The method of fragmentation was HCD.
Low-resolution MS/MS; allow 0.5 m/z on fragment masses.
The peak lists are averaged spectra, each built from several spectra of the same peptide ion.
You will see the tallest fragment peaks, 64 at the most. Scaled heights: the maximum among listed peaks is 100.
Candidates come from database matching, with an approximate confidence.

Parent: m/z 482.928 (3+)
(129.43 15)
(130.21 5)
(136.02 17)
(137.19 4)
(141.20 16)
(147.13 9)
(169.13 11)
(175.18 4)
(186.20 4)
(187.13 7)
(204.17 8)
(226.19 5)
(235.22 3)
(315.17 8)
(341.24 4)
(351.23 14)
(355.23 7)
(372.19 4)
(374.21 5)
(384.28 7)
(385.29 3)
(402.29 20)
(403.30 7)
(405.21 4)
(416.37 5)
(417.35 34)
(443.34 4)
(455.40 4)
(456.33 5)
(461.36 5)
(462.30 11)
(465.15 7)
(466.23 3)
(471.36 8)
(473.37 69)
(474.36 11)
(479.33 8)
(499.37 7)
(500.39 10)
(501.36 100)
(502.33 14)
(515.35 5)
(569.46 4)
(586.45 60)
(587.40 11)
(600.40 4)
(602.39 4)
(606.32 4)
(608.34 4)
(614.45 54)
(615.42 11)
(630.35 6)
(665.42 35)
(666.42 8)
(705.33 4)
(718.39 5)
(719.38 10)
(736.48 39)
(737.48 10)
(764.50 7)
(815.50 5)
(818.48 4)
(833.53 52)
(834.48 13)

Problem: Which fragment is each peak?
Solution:
y(1) +K	147.13
y(2) +G	204.17
y(3) +F	351.23
y(4) +Q	479.33
y(5) +E	608.34
y(6) +G	665.42
y(7) +A	736.48
y(8) +P	833.53
y(8) 2+	417.35
b(3) +RGT	315.17
b(4) +S	402.29
b(5) +V	501.36
b(6) +L	614.45
y(4)-H2O	461.36
y(4)-NH3	462.30
y(7)-H2O	718.39
y(7)-NH3	719.38
y(8)-H2O	815.50
b(4)-H2O	384.28
b(8)-H2O	764.50
a(6)	586.45
a(5) or y(9) 2+	473.37
b(4) iso1	403.30
b(5) iso1	502.33
b(6) iso1	615.42
y(6) iso1	666.42
y(7) iso1	737.48
y(8) iso1	834.48

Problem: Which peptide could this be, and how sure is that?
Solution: RGTSVLPAGEQFGK
Match probability: 99%